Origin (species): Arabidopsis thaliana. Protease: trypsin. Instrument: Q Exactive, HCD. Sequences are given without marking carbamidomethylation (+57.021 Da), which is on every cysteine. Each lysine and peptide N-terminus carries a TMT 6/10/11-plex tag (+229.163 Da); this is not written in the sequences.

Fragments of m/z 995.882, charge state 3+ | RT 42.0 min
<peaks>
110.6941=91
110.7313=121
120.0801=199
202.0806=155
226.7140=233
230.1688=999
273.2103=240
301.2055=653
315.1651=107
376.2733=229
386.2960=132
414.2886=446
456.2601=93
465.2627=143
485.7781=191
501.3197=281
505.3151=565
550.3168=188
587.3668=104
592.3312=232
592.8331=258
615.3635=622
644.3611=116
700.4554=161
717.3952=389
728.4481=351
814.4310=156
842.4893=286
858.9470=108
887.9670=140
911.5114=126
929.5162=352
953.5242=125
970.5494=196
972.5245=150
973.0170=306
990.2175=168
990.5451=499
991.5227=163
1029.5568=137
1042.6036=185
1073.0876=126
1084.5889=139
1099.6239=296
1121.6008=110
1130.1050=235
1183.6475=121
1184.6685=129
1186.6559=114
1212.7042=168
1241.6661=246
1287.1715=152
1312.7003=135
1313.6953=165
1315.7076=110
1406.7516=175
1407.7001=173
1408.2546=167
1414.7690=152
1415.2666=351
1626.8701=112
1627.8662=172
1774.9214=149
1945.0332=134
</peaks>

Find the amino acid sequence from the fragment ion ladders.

Precursor record: m/z 995.882 | charge 3+ | neutral mass 2984.624 Da.

With water plus a proton (19.018) as the starting point, the y ladder from the C-terminus reads:
y1 376.2733: +357.2555 = K(+229.16)
y2 505.3151: +129.0418 = E
y4 717.3952: +212.0801 = a gap that may be D + P (this step gives no order)
y6 970.5494: +253.1542 = a gap that may be P + R (this step gives no order)
y7 1084.5889: +114.0395 = N
y8 1183.6475: +99.0586 = V
y9 1312.7003: +129.0528 = E
y? 1626.8701: +314.1698 = a gap (residues unknown)
Mass difference, last y ion to MH+: 1358.76 = a gap (residues unknown)

b series, N-terminal residue first, counted from a proton (1.007):
b1 301.2055: +300.1982 = A with the terminal +229.16
b2 414.2886: +113.0831 = L/I
b3 501.3197: +87.0311 = S
b4 615.3635: +114.0438 = N
b5 728.4481: +113.0846 = L/I
b6 842.4893: +114.0412 = N
b7 929.5162: +87.0269 = S
b8 1042.6036: +113.0874 = L/I
b9 1099.6239: +57.0203 = G
b10 1212.7042: +113.0803 = L/I

Joining the ladders at b 1212.7042 and y 1626.8701: 147.06 = F

Together the steps give ALSNLNSLGLF(314.1698 Da)EVN(253.1542 Da)(212.0801 Da)EK, with each open stretch written as its mass. L is written for L/I.

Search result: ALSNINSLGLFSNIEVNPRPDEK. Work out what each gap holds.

SNI accounts for the 314.1698 gap (calc. 314.159).
PR accounts for the 253.1542 gap (calc. 253.154).
PD accounts for the 212.0801 gap (calc. 212.080).
The whole peptide comes to 2984.634 Da, against 2984.624 measured.

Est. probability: 99%
Fragment annotation: 120.08 immonium F; 202.08 int. SN; 230.17 cleaved tag; 273.21 a1; 301.21 b1; 315.17 int. LSN; 376.27 y1; 386.30 a2; 414.29 b2; 485.78 y6^2; 501.32 b3; 505.32 y2; 587.37 a4; 592.33 y8^2; 592.83 y8^2 iso1; 615.36 b4; 700.46 a5; 717.40 y4; 728.45 b5; 842.49 b6; 911.51 b7-H2O; 929.52 b7; 953.52 y6-NH3; 970.55 y6; 972.52 y15^2; 973.02 y15^2 iso1; 1042.60 b8; 1084.59 y7; 1099.62 b9; 1183.65 y8; 1184.67 y8 iso1; 1212.70 b10; 1312.70 y9; 1313.70 y9 iso1; 1626.87 y12; 1627.87 y12 iso1